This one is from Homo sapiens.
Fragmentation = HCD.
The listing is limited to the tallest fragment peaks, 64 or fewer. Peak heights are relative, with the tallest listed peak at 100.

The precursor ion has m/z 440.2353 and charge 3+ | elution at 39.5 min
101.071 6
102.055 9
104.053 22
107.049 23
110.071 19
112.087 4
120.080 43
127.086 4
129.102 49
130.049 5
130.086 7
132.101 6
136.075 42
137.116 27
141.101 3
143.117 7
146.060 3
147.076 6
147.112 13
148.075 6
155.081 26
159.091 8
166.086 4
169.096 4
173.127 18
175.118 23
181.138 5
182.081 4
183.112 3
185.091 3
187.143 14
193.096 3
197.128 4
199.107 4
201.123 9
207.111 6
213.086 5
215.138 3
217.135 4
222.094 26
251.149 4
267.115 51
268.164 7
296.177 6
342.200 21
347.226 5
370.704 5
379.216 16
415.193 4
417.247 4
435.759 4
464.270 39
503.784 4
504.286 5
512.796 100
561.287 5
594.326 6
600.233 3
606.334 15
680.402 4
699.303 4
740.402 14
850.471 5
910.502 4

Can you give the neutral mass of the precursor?
Using (m/z − 1.00728) × 3, the mass is 1317.684 Da.

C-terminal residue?
R = arginine.

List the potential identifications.
MYPGLPSRLER
How sure: 99%

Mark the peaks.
{"102.055": "imm. E", "104.053": "imm. M", "112.087": "imm. R-NH3", "127.086": "internal PG-CO", "136.075": "imm. Y", "155.081": "internal PG", "175.118": "y(1)", "185.091": "internal PS", "267.115": "a(2)", "268.164": "internal PGL", "342.200": "y(9)³⁺", "370.704": "y(6)-NH3²⁺", "379.216": "y(6)²⁺", "417.247": "y(3)", "435.759": "y(7)²⁺", "464.270": "y(8)²⁺", "504.286": "y(9)-NH3²⁺", "512.796": "y(9)²⁺", "594.326": "y(10)²⁺", "740.402": "y(6)-NH3", "910.502": "y(8)-NH3"}